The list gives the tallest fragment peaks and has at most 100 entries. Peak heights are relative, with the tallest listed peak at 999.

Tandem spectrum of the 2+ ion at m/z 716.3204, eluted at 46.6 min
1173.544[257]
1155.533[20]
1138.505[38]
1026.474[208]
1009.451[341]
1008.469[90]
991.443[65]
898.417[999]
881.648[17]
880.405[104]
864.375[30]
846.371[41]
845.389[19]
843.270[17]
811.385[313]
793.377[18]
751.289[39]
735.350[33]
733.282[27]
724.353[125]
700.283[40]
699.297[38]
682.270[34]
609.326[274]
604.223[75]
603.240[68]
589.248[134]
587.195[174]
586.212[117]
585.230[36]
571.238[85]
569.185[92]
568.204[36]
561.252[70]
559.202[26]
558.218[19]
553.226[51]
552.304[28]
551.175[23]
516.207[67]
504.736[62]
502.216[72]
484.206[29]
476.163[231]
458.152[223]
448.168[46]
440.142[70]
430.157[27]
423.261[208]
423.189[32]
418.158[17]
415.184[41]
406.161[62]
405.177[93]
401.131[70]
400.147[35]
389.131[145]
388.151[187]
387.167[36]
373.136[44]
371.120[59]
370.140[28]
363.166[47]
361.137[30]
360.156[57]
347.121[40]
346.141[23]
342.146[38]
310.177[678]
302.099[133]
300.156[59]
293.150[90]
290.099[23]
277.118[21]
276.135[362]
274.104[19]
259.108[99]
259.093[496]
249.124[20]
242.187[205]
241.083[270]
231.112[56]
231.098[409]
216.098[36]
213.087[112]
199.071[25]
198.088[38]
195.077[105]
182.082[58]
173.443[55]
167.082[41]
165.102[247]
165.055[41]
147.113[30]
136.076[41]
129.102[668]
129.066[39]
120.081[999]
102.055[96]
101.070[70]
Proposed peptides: {"EEFQSSDGEIKY": "99%"}
Molecular formula: C62H90N14O25; Calculated monoisotopic mass: 1430.6202 Da; Precursor mass error: +4.3 ppm; Source protein: DNA replication licensing factor MCM6 (MCM6, Q14566)
Matched peaks: 101.070 is imm Q, 102.055 is a1, 120.081 is imm F, 136.076 is imm Y, 182.082 is y1, 198.088 is QS-H2O internal, 216.098 is QS internal, 231.098 is a2, 241.083 is b2-H2O, 242.187 is IK internal, 249.124 is EF-CO internal, 259.093 is b2, 259.108 is EF-H2O internal, 276.135 is FQ internal, 277.118 is EF internal, 290.099 is SSD internal, 293.150 is y2-NH3, 300.156 is GEI internal, 302.099 is DGE internal, 310.177 is y2, 347.121 is SSDG internal, 363.166 is FQS internal, 387.167 is EFQ-H2O internal, 388.151 is b3-H2O, 389.131 is SDGE internal, 405.177 is EFQ internal, 406.161 is b3, 415.184 is DGEI internal, 418.158 is QSSD internal, 423.261 is y3, 504.736 is y9-H2O^2, 516.207 is b4-H2O, 552.304 is y4, 603.240 is b5-H2O, 604.223 is b5-NH3, 609.326 is y5, 724.353 is y6, 793.377 is y7-H2O, 811.385 is y7, 880.405 is y8-H2O, 898.417 is y8, 1008.469 is y9-H2O, 1009.451 is y9-NH3, 1026.474 is y9, 1155.533 is y10-H2O, 1173.544 is y10

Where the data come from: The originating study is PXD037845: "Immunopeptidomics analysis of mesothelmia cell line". Sample source (organism): Homo sapiens. Enzyme: none (no digestion step). Instrument of acquisition: Orbitrap Fusion.